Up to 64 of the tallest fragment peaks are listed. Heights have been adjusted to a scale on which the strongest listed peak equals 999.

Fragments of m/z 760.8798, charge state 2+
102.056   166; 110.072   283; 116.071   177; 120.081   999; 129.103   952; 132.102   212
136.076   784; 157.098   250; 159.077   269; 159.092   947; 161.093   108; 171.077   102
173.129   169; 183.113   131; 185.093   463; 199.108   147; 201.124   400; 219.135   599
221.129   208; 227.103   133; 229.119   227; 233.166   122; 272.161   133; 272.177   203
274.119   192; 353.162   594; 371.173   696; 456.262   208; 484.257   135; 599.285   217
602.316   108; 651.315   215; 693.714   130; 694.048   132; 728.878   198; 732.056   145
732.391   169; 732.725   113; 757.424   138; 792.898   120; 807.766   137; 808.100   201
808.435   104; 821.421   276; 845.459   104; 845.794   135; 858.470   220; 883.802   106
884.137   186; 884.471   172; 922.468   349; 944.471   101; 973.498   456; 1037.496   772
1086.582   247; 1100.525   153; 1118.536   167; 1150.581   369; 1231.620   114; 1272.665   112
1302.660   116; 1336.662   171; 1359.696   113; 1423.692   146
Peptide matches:
1. PSWIDTGLSEM(ox)RL, 0.99
PTMs: oxidation on M11; Molecular formula: C66H105N17O22S; Precursor mass error: +7.2 ppm; Intensity explained: 47%; From protein: Alpha-crystallin B chain (Cryab, P23927); Position in protein: 58-70; Protein's organism: Mus musculus; Measured neutral mass: 1519.745 Da
Assigned peaks: 159.09 [Imm-W], 1037.50 [y9], 371.17 [b3], 353.16 [b3-H2O], 185.09 [b2], 973.50 [y9-CH4SO], 1150.58 [y10], 922.47 [y8], 821.42 [y7], 157.10 [a2], 1086.58 [y10-CH4SO], 858.47 [y8-CH4SO], 599.29 [b5], 651.32 [y5], 132.10 [y1], 456.26 [a4], 728.88 [precursor-CH4SO^2], 1336.66 [y11], 102.06 [Imm-E], 1423.69 [y12], 757.42 [y7-CH4SO], 484.26 [b4], 272.16 [internal TGL], 1359.70 [y12-CH4SO], 1272.67 [y11-CH4SO]
Looks chimeric with: ASKGLGSDLDSSLASL (2+), giving 159.08 [b2], 219.14 [y2], 944.47 [b10], 1118.54 [b12], 1231.62 [b13], 1302.66 [b14]

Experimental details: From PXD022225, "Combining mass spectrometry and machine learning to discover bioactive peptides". Biological source: Mus musculus. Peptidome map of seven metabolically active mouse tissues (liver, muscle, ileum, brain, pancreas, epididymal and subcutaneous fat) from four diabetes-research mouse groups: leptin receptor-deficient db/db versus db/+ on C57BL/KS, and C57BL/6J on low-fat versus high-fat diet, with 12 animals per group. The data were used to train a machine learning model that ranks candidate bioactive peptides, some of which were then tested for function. Recorded for this sample: material: brain; strain: C57BL/KS; genotype: Lepr db/+; health: lean control; time: age 15 weeks. Take into account that no protease digestion was applied to these peptides. MS/MS fragmentation: HCD.